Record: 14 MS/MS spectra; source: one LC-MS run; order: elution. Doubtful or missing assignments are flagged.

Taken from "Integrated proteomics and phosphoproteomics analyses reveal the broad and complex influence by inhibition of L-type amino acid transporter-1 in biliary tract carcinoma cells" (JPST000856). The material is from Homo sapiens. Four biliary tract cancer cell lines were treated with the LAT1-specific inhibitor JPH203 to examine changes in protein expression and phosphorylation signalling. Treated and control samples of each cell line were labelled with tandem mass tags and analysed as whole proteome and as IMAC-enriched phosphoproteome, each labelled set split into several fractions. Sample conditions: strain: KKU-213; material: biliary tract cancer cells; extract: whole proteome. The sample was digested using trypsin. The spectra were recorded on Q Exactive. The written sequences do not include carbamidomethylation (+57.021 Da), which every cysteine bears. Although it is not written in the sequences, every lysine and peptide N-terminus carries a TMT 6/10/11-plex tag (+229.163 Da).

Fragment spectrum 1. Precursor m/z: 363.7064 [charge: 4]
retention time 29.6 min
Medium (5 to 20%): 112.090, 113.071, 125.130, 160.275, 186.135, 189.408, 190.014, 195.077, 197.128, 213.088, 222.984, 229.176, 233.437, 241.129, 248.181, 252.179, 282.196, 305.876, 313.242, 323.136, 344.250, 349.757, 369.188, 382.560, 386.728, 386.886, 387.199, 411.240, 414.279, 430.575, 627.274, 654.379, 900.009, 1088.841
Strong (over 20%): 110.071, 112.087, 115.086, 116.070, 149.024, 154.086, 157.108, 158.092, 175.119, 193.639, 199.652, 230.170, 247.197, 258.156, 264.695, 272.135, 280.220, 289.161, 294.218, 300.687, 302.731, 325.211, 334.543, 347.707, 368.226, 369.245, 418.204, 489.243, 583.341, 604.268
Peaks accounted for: -
Top hit: no peptide assigned
Neutral mass: 1450.796 Da

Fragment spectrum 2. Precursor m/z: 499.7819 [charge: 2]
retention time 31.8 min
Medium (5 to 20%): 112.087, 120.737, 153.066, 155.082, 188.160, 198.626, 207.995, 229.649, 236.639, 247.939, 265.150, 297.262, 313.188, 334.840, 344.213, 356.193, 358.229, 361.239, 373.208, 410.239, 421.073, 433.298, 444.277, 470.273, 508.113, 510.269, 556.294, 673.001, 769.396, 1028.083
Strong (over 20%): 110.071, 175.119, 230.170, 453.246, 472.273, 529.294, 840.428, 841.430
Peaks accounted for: imm R-NH3 112.087 | y1 175.119 | intact tag 230.170 | b2 344.213 | y3-NH3 356.193 | a3 444.277 | y4-NH3 453.246 | y4 470.273 | b3 472.273 | y5-NH3 510.269 | b4 529.294
Top hit: GGQGPPTR (more likely than not, 65%)
Neutral mass: 997.549 Da

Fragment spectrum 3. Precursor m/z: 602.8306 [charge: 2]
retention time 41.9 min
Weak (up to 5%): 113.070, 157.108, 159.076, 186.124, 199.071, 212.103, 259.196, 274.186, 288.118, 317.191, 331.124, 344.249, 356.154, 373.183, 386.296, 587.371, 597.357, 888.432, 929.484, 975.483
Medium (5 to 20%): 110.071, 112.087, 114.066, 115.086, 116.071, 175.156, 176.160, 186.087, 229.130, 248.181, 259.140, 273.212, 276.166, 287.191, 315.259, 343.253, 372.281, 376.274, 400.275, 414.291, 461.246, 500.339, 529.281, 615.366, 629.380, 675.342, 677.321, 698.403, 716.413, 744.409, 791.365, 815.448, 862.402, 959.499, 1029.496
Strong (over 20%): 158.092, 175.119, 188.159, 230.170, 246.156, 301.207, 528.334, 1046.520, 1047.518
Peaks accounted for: imm R-NH3 112.087 | y1-H2O 157.108 | y1-NH3 158.092 | y1 175.119 | intact tag 230.170 | y2-NH3 259.140 | y2 276.166 | internal SEA 288.118 | a1 315.259 | internal NSE 331.124 | b1 343.253 | y3-NH3 373.183 | a2 386.296 | b2 414.291 | y4 461.246 | a3 500.339 | b3 528.334 | a4 587.371 | b4-H2O 597.357 | b4 615.366 | y6 677.321 | a5 716.413 | b5 744.409 | y7 791.365 | b6 815.448 | y8 862.402 | b7 929.484
Top hit: LANSEANTR (highly likely, 95%)
Share of listed intensity explained: 48%
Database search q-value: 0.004
Species: Homo sapiens
Neutral mass: 1203.647 Da

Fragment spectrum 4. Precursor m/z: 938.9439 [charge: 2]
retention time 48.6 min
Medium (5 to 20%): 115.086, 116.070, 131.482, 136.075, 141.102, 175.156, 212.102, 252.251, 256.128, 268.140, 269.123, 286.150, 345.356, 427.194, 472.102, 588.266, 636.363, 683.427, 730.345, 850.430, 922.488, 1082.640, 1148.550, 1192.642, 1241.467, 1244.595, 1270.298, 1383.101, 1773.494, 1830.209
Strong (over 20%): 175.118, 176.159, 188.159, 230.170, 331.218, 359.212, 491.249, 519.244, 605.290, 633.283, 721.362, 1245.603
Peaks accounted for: imm Y 136.075 | y1 175.118 | internal NP 212.102 | intact tag 230.170 | internal PAS 256.128 | y2-NH3 286.150 | a1 331.218 | b1 359.212 | internal PNSQ 427.194 | a2 491.249 | b2 519.244 | a3 605.290 | b3 633.283 | y6 721.362 | b4 730.345 | y11 1244.595
Top hit: ECNPPNSQPASYQR (highly likely, 85%)
Share of listed intensity explained: 60%
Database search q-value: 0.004
Species: Homo sapiens
Neutral mass: 1875.873 Da

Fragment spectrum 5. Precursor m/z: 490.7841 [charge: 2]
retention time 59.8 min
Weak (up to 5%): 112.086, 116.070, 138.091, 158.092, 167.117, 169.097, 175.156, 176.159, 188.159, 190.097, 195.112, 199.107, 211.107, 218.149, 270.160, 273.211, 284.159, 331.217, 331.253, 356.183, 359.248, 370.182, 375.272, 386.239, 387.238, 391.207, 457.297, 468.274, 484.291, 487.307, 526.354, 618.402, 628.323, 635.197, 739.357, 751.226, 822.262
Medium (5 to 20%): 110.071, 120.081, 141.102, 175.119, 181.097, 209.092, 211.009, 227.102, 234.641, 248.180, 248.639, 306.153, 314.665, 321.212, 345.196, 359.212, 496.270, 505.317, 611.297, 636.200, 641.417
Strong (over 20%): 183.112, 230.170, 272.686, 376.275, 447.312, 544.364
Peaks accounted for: -
Top hit: unassigned
Neutral mass: 979.554 Da

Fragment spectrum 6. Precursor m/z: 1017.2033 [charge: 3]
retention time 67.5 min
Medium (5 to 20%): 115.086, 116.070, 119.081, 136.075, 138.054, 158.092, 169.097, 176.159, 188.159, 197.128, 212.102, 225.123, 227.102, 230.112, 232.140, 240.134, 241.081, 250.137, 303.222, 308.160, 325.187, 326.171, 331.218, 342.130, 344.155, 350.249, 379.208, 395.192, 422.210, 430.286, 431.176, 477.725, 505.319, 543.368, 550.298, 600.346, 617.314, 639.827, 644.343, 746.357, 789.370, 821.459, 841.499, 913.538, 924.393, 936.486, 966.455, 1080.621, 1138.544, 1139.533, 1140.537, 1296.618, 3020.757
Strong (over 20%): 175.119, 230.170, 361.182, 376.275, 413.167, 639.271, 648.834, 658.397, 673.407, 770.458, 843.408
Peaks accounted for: -
Top hit: unknown
Neutral mass: 3048.588 Da

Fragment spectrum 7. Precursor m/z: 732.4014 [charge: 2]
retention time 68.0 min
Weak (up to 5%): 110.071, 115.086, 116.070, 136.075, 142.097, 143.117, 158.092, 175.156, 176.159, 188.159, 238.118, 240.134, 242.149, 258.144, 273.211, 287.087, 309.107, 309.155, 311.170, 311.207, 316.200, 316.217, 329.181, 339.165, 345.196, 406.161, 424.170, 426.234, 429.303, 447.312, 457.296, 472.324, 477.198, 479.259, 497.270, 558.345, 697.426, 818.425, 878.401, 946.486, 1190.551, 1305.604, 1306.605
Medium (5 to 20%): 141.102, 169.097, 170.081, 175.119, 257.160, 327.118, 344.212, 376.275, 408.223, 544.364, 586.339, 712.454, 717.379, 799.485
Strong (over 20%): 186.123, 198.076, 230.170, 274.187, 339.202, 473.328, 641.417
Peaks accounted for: -
Top hit: no peptide assigned
Neutral mass: 1462.788 Da

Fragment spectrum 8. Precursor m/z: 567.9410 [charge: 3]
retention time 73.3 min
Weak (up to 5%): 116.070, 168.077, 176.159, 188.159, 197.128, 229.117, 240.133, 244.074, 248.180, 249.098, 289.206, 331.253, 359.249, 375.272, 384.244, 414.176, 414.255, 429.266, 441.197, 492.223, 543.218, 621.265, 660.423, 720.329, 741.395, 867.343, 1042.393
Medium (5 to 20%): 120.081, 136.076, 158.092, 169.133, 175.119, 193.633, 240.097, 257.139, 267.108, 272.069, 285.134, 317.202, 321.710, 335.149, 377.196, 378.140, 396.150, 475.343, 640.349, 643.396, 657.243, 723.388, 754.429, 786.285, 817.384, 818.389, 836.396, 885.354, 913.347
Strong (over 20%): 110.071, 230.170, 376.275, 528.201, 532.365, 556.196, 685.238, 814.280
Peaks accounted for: -
Top hit: unidentified
Neutral mass: 1700.801 Da

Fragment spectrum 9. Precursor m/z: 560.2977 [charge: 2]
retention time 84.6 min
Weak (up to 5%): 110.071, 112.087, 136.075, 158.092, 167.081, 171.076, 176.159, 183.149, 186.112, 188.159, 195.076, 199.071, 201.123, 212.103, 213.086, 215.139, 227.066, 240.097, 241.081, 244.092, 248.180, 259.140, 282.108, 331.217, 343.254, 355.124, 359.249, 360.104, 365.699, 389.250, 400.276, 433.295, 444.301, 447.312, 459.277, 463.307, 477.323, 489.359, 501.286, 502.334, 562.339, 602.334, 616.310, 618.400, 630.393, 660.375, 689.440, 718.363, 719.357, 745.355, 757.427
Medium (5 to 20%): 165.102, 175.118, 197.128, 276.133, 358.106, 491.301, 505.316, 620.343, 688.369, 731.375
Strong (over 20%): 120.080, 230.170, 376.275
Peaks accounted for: -
Top hit: none found
Neutral mass: 1118.581 Da

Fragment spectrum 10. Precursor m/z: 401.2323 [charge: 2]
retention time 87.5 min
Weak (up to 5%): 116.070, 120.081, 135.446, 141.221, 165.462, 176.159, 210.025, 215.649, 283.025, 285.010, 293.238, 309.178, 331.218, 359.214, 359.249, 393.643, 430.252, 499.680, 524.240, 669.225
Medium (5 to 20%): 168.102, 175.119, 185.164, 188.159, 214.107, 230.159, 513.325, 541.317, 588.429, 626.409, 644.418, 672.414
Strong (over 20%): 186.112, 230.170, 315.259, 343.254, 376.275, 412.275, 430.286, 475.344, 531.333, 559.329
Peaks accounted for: -
Top hit: unknown
Neutral mass: 800.450 Da

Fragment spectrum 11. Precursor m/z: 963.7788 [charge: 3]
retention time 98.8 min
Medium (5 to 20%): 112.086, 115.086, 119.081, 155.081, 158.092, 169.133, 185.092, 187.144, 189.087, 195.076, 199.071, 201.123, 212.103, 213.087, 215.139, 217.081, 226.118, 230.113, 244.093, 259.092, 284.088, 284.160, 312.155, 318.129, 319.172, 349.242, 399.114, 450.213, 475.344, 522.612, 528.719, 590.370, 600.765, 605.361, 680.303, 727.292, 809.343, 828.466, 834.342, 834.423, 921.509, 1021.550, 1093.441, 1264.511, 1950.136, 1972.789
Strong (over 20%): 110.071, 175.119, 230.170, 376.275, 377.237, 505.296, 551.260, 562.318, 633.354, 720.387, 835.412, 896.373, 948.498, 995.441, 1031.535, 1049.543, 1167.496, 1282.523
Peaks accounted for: -
Top hit: none found
Neutral mass: 2888.315 Da

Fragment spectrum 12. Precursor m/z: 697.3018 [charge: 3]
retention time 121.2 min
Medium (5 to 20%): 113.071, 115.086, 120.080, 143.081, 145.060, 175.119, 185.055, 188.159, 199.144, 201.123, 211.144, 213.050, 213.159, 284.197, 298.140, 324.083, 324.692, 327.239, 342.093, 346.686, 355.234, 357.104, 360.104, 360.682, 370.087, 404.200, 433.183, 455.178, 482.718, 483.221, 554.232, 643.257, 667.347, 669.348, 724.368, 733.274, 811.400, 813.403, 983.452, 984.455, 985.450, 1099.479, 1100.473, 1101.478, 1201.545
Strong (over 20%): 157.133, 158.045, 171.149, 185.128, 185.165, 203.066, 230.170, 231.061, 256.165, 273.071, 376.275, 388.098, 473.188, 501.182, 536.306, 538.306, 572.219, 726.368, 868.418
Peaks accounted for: -
Top hit: no peptide assigned
Neutral mass: 2088.884 Da

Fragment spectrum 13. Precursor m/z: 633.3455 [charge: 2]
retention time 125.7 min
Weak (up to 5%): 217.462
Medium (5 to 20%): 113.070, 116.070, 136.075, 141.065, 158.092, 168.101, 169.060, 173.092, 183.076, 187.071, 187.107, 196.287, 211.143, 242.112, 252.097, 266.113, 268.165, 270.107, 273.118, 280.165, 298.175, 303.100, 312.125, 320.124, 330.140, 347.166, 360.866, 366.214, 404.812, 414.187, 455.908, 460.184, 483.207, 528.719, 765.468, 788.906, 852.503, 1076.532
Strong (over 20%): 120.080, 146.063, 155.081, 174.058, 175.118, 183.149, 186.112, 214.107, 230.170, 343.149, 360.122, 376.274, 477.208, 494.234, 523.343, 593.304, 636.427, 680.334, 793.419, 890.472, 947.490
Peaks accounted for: -
Top hit: unknown
Neutral mass: 1264.676 Da

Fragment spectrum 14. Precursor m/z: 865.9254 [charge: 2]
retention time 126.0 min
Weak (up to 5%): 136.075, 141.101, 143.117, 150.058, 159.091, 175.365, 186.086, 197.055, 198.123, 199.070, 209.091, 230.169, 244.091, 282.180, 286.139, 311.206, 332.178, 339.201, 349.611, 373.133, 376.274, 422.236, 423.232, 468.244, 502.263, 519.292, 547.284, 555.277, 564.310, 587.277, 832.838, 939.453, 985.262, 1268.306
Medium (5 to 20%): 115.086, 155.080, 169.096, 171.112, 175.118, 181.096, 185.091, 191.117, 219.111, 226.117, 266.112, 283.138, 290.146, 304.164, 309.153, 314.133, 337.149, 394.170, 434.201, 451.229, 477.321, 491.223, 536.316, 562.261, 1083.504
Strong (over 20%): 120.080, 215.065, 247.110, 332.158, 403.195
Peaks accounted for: -
Top hit: no confident match
Neutral mass: 1729.836 Da